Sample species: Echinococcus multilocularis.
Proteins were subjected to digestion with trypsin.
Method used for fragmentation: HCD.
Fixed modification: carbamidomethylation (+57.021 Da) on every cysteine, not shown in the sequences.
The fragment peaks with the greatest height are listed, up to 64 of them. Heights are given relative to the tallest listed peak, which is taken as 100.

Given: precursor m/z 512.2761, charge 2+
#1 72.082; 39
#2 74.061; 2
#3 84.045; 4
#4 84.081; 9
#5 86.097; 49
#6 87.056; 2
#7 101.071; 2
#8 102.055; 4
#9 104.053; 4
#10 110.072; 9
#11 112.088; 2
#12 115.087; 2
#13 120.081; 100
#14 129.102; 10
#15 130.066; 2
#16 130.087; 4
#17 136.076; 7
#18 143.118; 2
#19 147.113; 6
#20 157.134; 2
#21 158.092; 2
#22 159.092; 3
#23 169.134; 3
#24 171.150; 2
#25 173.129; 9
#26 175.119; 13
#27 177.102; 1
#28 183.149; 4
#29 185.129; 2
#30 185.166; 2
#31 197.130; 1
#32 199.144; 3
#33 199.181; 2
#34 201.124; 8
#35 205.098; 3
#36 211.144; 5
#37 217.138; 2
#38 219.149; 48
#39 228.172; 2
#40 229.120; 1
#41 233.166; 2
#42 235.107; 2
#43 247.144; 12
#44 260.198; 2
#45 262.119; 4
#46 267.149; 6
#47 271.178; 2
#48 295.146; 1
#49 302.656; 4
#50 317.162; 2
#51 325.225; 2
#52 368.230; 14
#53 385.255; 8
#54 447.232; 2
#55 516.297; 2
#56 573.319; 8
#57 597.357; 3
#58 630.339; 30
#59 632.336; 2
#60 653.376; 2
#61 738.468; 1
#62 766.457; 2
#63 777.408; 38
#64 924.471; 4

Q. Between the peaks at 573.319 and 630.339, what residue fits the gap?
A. Taking the difference yields 57.020, in agreement with glycine (G), residue mass 57.021.

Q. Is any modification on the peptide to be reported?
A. None.

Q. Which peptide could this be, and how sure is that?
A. VFFGGMPLR
ID confidence: very high

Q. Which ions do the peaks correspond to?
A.
72.082,imm(V)
86.097,imm(L/I)
104.053,imm(M)
112.088,imm(R-NH3)
120.081,imm(F)
158.092,y1-NH3
175.119,y1
177.102,int(FG-CO)
183.149,int(PL-CO)
205.098,int(FG)
211.144,int(PL)
219.149,a2
247.144,b2
262.119,int(FGG)
267.149,int(FF-CO)
271.178,y2-NH3
295.146,int(FF)
368.230,y3-NH3
385.255,y3
516.297,y4
573.319,y5
630.339,y6
777.408,y7
924.471,y8